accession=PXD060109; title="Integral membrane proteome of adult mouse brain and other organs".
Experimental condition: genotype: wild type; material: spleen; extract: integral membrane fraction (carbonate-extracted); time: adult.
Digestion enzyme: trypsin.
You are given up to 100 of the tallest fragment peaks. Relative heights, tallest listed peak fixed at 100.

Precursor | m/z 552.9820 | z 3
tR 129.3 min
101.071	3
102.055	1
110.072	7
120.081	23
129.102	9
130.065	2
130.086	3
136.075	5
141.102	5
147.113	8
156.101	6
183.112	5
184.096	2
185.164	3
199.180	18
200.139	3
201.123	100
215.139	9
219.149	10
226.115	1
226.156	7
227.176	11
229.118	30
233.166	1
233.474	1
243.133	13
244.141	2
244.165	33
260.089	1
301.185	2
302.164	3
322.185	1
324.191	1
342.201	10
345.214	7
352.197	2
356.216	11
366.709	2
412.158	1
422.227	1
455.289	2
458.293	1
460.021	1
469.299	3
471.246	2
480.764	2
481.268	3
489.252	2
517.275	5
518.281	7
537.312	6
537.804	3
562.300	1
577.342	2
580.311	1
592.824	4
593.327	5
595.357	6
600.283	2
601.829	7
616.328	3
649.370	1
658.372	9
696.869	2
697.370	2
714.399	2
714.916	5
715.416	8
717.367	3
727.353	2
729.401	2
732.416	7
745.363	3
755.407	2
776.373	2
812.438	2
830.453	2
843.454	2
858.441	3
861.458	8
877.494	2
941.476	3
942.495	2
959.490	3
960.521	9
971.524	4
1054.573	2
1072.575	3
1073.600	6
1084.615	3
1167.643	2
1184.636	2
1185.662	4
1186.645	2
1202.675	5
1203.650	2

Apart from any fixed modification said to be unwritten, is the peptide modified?
Nope.

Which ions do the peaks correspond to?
{"147.113": "y1 +K", "244.165": "y2 +P", "345.214": "y3 +T", "458.293": "y4 +L", "595.357": "y5 +H", "732.416": "y6 +H", "366.709": "y6^2", "861.458": "y7 +E", "960.521": "y8 +V", "480.764": "y8^2", "1073.600": "y9 +L", "537.312": "y9^2", "601.829": "y10^2 +E", "658.372": "y11^2 +L", "714.916": "y12^2 +L", "229.118": "b2 +DI", "342.201": "b3 +L", "455.289": "b4 +L", "129.102": "y1-H2O", "130.086": "y1-NH3", "226.156": "y2-H2O", "577.342": "y5-H2O", "714.399": "y6-H2O", "843.454": "y7-H2O", "422.227": "y7-H2O^2", "1184.636": "y10-H2O", "592.824": "y10-H2O^2", "593.327": "y10-NH3^2", "649.370": "y11-H2O^2", "324.191": "b3-H2O", "201.123": "a2", "199.180": "internal IL-CO", "215.139": "internal LT", "227.176": "internal IL", "243.133": "internal LE", "352.197": "internal HLT", "356.216": "internal LLE", "469.299": "internal ILLE", "471.246": "internal ELVE", "102.055": "imm E", "110.072": "imm H", "481.268": "y8^2 isotope", "715.416": "y12^2 isotope"}

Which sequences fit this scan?
DILLELVEHHLTPK - 99%